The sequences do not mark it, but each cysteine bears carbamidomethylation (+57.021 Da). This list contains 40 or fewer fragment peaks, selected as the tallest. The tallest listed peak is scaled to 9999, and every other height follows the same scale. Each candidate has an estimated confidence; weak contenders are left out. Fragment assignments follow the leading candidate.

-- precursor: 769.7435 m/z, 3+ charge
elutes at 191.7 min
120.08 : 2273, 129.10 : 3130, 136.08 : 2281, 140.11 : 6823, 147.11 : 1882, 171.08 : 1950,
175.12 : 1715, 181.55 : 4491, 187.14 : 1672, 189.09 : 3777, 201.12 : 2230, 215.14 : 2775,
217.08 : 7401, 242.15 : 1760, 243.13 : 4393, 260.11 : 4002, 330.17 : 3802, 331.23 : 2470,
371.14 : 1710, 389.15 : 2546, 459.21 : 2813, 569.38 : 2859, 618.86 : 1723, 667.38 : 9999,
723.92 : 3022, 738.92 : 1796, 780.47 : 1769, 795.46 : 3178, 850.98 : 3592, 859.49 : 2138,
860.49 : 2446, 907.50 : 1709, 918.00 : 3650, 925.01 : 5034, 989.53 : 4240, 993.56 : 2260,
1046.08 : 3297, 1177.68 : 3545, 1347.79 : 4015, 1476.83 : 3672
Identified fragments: 147.11 y(1) +K | 993.56 y(8) | 1177.68 y(9) +K[+56.0262] | 1347.79 y(11) +GL | 1476.83 y(12) +E | 738.92 y(12)^2 | 795.46 y(13)^2 +I | 859.49 y(14)^2 +Q | 925.01 y(15)^2 +M | 989.53 y(16)^2 +E | 1046.08 y(17)^2 +L | 217.08 b(2) +TD | 330.17 b(3) +L | 459.21 b(4) +E | 129.10 y(1)-H2O | 850.98 y(14)-NH3^2 | 189.09 a(2) | 215.14 LE-CO internal | 242.15 QI internal | 243.13 LE internal | 260.11 MQ internal | 371.14 EMQ-H2O internal | 389.15 EMQ internal | 136.08 imm Y
What it could be:
#1 TDLEMQIEGLK[+56.0262]EELAYLKK [tentative]
#2 TDLEMQIEGLKEELAYLK[+56.0262]K [doubtful]
Too few site-determining ions to place the modification firmly.
From protein: Keratin, type I cytoskeletal 19 (KRT19, P08727)
Position in protein: 198-216
Species: Homo sapiens

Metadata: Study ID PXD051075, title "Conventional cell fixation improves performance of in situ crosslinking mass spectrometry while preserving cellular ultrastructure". Species in the dataset: Escherichia coli and Homo sapiens. Recorded for this sample: strain: A549; material: cells; treatment: 4% formaldehyde fixation; dose: 1 mM labeling reagent; time: 30 min labeling; medium: Ham's F-12K with 10% FBS. The protease used was trypsin. Fragmentation: HCD; instrument: Orbitrap Eclipse.